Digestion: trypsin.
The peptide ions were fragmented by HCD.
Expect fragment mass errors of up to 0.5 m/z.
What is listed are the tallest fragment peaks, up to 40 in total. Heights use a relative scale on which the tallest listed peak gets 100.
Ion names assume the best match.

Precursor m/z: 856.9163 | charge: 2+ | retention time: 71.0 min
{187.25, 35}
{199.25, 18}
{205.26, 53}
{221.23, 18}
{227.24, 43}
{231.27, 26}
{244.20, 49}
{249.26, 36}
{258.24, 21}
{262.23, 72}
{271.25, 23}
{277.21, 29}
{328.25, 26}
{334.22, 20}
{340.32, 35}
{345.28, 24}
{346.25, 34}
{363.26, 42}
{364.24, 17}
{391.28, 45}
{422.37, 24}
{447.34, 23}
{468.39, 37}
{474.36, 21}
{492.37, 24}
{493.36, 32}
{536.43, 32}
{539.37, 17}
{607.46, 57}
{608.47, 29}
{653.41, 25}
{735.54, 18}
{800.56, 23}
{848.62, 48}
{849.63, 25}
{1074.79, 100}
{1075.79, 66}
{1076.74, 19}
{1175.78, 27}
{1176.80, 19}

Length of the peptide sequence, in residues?
Its length is 15 residues.

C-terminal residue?
Lysine [K].

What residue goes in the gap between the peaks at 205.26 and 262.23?
The separation is 56.97, consistent with glycine (G) at residue mass 57.02.

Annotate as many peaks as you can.
y3 (422.37) | y4 (536.43) | y5 (607.46) | y6 (735.54) | y7 (848.62) | y9 (1074.79) | y10 (1175.78) | b2 (205.26) | b3 (262.23) | b4 (391.28) | y2-NH3 (258.24) | b2-H2O (187.25) | b3-H2O (244.20) | a4 (363.26) | y5 iso1 (608.47) | y7 iso1 (849.63) | y9 iso1 (1075.79) | y10 iso1 (1176.80)

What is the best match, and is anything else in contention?
1. FGGEFTPELQANFQK: very strong

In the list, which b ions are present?
b2, b3 and b4.